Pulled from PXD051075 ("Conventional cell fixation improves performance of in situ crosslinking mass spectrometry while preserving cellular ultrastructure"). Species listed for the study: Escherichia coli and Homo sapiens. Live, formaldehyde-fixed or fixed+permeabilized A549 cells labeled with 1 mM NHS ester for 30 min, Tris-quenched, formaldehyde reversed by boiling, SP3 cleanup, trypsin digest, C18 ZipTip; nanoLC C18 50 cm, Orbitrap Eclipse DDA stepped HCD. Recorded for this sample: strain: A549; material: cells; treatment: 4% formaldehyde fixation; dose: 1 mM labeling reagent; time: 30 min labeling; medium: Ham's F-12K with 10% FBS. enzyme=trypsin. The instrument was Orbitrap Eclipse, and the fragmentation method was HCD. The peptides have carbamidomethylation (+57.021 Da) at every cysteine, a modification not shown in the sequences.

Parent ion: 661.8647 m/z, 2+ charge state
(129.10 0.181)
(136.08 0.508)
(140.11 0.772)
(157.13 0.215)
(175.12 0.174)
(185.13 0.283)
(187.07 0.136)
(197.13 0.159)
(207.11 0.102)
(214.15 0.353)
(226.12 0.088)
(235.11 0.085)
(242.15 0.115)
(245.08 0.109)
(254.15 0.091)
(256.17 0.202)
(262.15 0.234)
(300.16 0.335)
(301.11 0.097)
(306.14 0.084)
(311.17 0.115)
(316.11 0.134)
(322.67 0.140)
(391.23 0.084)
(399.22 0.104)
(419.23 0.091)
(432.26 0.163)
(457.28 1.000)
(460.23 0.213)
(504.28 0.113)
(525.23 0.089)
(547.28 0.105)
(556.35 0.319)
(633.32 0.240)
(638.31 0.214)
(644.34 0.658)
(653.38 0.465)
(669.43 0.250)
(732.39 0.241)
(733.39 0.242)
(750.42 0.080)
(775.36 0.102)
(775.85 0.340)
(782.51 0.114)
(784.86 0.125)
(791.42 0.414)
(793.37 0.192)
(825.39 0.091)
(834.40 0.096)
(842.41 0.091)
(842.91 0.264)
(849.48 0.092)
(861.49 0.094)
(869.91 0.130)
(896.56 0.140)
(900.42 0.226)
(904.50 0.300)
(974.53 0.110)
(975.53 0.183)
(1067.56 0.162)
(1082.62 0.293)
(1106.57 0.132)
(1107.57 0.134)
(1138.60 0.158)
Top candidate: IAAYLFK[Propionyl]GNNR (highly likely)
Mods: propionylation on K7 | Elemental formula: C61H95N17O16 | Theoretical neutral mass: 1321.7143 Da | Matched intensity: 23% | Cleavages seen: 6 of 10 | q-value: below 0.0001 | Species: Homo sapiens
Ions assigned:
m/z 136.08: imm. Y
m/z 157.13: a2
m/z 175.12: y1
m/z 185.13: b2
m/z 256.17: b3
m/z 306.14: int AAY
m/z 391.23: a4
m/z 419.23: b4
m/z 432.26: b7++
m/z 460.23: y4
m/z 791.42: y6
m/z 904.50: y7
m/z 1067.56: y8
m/z 1138.60: y9